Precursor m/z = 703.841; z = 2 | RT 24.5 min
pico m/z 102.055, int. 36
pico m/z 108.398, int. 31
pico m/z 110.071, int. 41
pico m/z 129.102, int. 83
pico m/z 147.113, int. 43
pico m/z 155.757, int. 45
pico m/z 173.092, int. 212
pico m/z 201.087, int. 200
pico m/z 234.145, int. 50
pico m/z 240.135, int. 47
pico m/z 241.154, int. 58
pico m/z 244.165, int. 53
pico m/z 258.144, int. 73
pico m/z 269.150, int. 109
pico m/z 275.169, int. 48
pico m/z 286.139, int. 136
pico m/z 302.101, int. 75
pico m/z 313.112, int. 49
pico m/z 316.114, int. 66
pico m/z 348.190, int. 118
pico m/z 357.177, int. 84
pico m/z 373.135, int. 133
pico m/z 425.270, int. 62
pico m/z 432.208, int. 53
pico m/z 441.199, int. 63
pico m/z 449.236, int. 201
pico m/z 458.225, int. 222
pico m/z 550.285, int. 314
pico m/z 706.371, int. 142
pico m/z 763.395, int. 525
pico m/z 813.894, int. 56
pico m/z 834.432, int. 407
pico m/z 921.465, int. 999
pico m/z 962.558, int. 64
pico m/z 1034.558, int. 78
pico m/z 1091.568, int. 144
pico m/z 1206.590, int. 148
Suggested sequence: AEDGLSAGGVTTNSK
Posterior probability: 0.99
Mods: none | Formula: C56H95N17O25 | Theoretical neutral mass: 1405.6685 Da | Bonds covered: 12 of 14 | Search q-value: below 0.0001 | Source protein: Uncharacterized protein (TGME49_203780, S8GE26) | Order not shown by the fragments: A1-E2, G9-V10
Fragment assignments: 102.055: imm. E | 129.102: y1-H2O | 147.113: y1 | 173.092: a2 | 201.087: b2 | 234.145: y2 | 240.135: int(GLS-H2O) | 258.144: int(GLS) | 286.139: int(DGL) | 302.101: int(EDG) | 316.114: b3 | 348.190: y3 | 373.135: b4 | 432.208: y4-NH3 | 449.236: y4 | 550.285: y5 | 706.371: y7 | 763.395: y8 | 834.432: y9 | 921.465: y10 | 1091.568: y12 | 1206.590: y13

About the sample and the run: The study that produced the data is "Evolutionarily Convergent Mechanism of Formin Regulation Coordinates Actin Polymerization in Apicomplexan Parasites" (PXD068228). Species: Toxoplasma gondii ME49. Recorded for this sample: strain: ME49; extract: in-gel tryptic digest. Digestion enzyme: trypsin. Analysis was carried out on Orbitrap Eclipse.